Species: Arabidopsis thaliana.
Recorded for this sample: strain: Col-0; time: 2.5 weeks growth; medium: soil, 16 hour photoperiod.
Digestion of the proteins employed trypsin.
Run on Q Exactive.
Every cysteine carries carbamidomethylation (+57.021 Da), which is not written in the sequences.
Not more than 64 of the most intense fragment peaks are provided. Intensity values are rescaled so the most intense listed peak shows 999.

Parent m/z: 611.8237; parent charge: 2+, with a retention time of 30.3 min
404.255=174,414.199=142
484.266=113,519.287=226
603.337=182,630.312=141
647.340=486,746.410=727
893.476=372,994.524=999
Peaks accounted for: 404.255 y4, 519.287 y5, 647.340 y6, 746.410 y7, 893.476 y8, 994.524 y9, 630.312 y6-NH3, 414.199 VQDA internal
Best match: VETFVQDAVSK (99%)
Mods: none; Precursor error: +7.1 ppm; Cleavages seen: 6 of 10; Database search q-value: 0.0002; Residues the ladder does not order: V1-E2, A8-K11